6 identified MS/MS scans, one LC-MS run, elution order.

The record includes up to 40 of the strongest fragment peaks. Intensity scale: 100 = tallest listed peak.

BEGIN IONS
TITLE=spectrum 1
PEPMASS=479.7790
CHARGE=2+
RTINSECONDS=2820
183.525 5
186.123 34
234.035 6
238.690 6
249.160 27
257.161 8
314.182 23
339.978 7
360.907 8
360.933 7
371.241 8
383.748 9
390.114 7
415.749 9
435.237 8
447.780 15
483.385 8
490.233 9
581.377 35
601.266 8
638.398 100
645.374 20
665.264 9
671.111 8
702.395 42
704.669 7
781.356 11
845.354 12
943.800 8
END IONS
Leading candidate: AGKGPILM[Oxidation]R, probability 99%
Modifications: oxidation on M8 | From protein: Adenylylsulfate reductase, alpha subunit (apsA, Q8KE27) | Residues: 345-353 | Taxon: Chlorobaculum tepidum
Fragment matches: 435.237 y3, 645.374 y5, 702.395 y6, 415.749 y7 2+, 257.161 b3, 314.182 b4, 371.241 y3-CH4SO, 581.377 y5-CH4SO, 638.398 y6-CH4SO, 383.748 y7-CH4SO 2+, 447.780 precursor-CH4SO 2+

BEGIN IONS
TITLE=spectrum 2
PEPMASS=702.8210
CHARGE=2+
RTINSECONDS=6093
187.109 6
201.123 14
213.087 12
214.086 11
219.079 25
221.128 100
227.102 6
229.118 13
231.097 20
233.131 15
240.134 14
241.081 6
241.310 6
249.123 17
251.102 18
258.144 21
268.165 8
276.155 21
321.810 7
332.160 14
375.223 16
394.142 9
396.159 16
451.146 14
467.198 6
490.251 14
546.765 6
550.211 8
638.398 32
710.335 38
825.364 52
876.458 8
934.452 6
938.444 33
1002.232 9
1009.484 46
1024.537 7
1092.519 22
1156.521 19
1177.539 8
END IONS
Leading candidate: TFM[Oxidation]ALDGYDVEK, probability 99%
Modifications: oxidation on M3 | From protein: DsrF protein (dsrF, Q8KE36) | Residues: 70-81 | Taxon: Chlorobaculum tepidum
Fragment matches: 276.155 y2, 375.223 y3, 490.251 y4, 710.335 y6, 825.364 y7, 938.444 y8, 1009.484 y9, 1156.521 y10, 249.123 b2, 396.159 b3, 467.198 b4, 258.144 y2-H2O, 1092.519 y10-CH4SO, 332.160 b3-CH4SO, 221.128 a2, 201.123 internal LD-CO, 219.079 internal M[Oxidation]A, 229.118 internal LD, 451.146 internal DGYD

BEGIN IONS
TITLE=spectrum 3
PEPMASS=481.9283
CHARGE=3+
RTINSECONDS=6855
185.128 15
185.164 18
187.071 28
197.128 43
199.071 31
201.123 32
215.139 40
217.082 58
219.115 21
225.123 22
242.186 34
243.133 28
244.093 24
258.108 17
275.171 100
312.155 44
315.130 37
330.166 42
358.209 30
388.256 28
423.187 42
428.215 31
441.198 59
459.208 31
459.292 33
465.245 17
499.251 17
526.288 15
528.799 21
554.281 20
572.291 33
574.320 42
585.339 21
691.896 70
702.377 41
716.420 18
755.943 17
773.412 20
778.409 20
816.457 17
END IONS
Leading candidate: ELSEIVAGADALKQ, probability 99%
Modifications: none | From protein: ATP synthase gamma chain (atpG, Q8KAW9) | Residues: 279-292 | Taxon: Chlorobaculum tepidum
Fragment matches: 275.171 y2, 388.256 y3, 459.292 y4, 574.320 y5, 702.377 y7, 773.412 y8, 243.133 b2, 330.166 b3, 459.208 b4, 572.291 b5, 225.123 b2-H2O, 312.155 b3-H2O, 441.198 b4-H2O, 554.281 b5-H2O, 215.139 a2, 185.128 internal AL, 187.071 internal AD, 199.071 internal SE-H2O, 201.123 internal LS, 217.082 internal SE, 242.186 internal LK, 244.093 internal GAD, 258.108 internal ADA, 315.130 internal AGAD

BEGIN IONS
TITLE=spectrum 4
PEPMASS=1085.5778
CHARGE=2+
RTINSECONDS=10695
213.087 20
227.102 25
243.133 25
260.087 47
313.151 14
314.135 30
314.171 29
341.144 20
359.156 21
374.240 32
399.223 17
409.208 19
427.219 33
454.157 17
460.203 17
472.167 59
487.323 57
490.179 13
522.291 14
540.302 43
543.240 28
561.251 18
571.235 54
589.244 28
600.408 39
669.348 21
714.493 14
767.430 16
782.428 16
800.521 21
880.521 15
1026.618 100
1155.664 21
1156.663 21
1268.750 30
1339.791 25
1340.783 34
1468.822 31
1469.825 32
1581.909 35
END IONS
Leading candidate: ETSDGVIEALEPESLILNLK, probability 99%
Modifications: none | From protein: Heterodisulfide reductase, subunit A/hydrogenase, delta subunit, putative (CT0867, Q8KE25) | Residues: 441-460 | Taxon: Chlorobaculum tepidum
Fragment matches: 374.240 y3, 487.323 y4, 600.408 y5, 800.521 y7, 1026.618 y9, 1155.664 y10, 1268.750 y11, 1339.791 y12, 1468.822 y13, 1581.909 y14, 490.179 b5, 589.244 b6, 213.087 b2-H2O, 472.167 b5-H2O, 571.235 b6-H2O, 561.251 a6, 227.102 internal EP, 243.133 internal IE, 260.087 internal SDG, 314.135 internal PES, 314.171 internal IEA, 359.156 internal SDGV, 399.223 internal GVIE, 427.219 internal PESL, 540.302 internal PESLI, 1156.663 y10 isotope, 1340.783 y12 isotope, 1469.825 y13 isotope

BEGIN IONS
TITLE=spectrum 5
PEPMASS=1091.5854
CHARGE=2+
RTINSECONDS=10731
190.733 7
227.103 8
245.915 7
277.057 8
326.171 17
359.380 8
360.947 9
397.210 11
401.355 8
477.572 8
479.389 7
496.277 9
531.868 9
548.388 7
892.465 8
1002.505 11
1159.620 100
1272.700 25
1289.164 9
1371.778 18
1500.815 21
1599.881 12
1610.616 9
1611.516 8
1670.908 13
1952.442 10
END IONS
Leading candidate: WPEVAVEVLPGISAFQAAAAR, probability 90%
Modifications: none | From protein: Precorrin-3B C17-methyltransferase/precorrin-8X methylmutase (cbiCH, Q8KFE0) | Residues: 114-134 | Taxon: Chlorobaculum tepidum
Fragment matches: 892.465 y9, 1159.620 y12, 1272.700 y13, 1371.778 y14, 1500.815 y15, 1599.881 y16, 1670.908 y17, 227.103 internal PE, 326.171 internal PEV, 397.210 internal PEVA, 496.277 internal PEVAV

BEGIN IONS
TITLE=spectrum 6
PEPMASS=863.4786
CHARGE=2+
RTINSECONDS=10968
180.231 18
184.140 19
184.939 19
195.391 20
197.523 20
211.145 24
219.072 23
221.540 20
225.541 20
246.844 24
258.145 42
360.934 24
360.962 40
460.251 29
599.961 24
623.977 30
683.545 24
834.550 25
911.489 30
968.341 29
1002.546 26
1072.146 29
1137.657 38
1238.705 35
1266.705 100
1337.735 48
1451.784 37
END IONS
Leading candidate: GAIEAAIREILEANQK, probability 90%
Modifications: none | From protein: Aspartyl/glutamyl-tRNA(Asn/Gln) amidotransferase subunit B (gatB, Q8KAE8) | Residues: 417-432 | Taxon: Chlorobaculum tepidum
Fragment matches: 460.251 y4, 911.489 b9, 1137.657 b11, 1266.705 b12, 1337.735 b13, 1451.784 b14, 258.145 y2-NH3, 1238.705 a12

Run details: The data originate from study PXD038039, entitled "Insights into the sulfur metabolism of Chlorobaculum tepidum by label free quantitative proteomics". Sample: Chlorobaculum tepidum TLS. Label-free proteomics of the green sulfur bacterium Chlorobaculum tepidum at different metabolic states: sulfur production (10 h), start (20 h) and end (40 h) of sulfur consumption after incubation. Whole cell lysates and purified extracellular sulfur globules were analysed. Sample details: material: whole cell lysate; time: 40 hours post incubation. The proteins underwent trypsin digestion. The experiment used HCD for fragmentation.